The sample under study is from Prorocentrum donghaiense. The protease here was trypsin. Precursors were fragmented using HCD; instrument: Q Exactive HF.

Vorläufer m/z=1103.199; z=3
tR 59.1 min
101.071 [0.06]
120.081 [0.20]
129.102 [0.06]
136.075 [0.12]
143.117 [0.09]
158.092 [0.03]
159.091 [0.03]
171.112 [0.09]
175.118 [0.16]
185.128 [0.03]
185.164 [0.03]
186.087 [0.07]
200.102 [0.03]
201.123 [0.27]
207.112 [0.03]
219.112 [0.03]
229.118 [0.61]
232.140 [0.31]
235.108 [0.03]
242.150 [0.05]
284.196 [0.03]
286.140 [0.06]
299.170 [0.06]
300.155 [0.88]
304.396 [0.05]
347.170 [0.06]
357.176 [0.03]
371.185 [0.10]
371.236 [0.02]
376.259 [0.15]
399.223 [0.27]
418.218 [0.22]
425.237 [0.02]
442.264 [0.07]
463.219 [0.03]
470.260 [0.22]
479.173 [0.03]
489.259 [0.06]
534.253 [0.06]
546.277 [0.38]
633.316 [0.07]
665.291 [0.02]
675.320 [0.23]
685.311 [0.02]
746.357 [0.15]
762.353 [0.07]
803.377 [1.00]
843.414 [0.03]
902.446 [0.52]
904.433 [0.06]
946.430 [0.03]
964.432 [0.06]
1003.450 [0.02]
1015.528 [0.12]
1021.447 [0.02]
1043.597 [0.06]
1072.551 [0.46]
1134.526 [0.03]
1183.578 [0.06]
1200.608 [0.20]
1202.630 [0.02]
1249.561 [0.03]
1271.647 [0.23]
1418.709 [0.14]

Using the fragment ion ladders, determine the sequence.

Precursor: m/z 1103.199; charge: 3+; neutral mass: 3306.575 Da.

The y-ion series, read from the C-terminus, with a start of 19.018 (water plus a proton):
y1 175.118: +156.100 = R
y2 232.140: +57.022 = G
y3 418.218: +186.078 = W
y4 489.259: +71.041 = A
y5 546.277: +57.018 = G
y6 675.320: +129.043 = E
y7 746.357: +71.037 = A
y8 803.377: +57.020 = G
y9 902.446: +99.069 = V
y10 1015.528: +113.082 = L/I
y11 1072.551: +57.023 = G
y12 1200.608: +128.057 = Q
y13 1271.647: +71.039 = A
y14 1418.709: +147.062 = F
Final y -> MH+: 1888.87 = an unassigned stretch

b ions in order from the N-terminus, measured from a proton (1.007):
b2 229.118: +228.111 = a gap (could be D + L/I, or E + V, or M + P, in either order)
b3 300.155: +71.037 = A
b4 399.223: +99.068 = V
b5 470.260: +71.037 = A
b6 633.316: +163.056 = Y
b ion 964.432: +331.116 = an unassigned stretch
b ion 1021.447: +57.015 = G
b ion 1134.526: +113.079 = L/I
b ion 1249.561: +115.035 = D

From b 1249.561, y 1418.709 and the neutral mass: 640.32 = an unassigned stretch

Together the steps give (228.111 Da)AVAY(331.116 Da)GLD(640.32 Da)FAQGLVGAEGAWGR, with each open stretch written as its mass. L is written for L/I.

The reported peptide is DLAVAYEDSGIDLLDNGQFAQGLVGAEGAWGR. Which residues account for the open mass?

228.111: DL, 228.111 by calculation
331.116: EDS, 331.102 by calculation
640.32: LLDNGQ, 640.318 by calculation
The whole peptide comes to 3306.579 Da, against 3306.575 measured.

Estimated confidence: 0.99
Fragment annotation: y8 (803.377) | b3 (300.155) | b2 (229.118) | y9 (902.446) | y11 (1072.551) | y5 (546.277) | y2 (232.140) | a2 (201.123) | b4 (399.223) | y6 (675.320) | y13 (1271.647) | y3 (418.218) | b5 (470.260) | y12 (1200.608) | imm F (120.081) | y1 (175.118) | y7 (746.357) | y14 (1418.709) | imm Y (136.075) | y10 (1015.528) | AV-CO internal (143.117) | AV internal (171.112) | GQ internal (186.087) | b6 (633.316) | a5 (442.264) | y4 (489.259) | imm Q (101.071) | y12-NH3 (1183.578) | QGL internal (299.170) | QFA internal (347.170) | b9 (964.432) | GID internal (286.140) | AVA internal (242.150) | VGAE internal (357.176) | AY-CO internal (207.112) | imm W (159.091) | VAYE internal (463.219) | b11 (1134.526) | AQ internal (200.102) | AYED internal (479.173) | FA internal (219.112) | y1-NH3 (158.092) | AY internal (235.108) | LAV internal (284.196) | LA internal (185.128) | b12 (1249.561) | b10 (1021.447)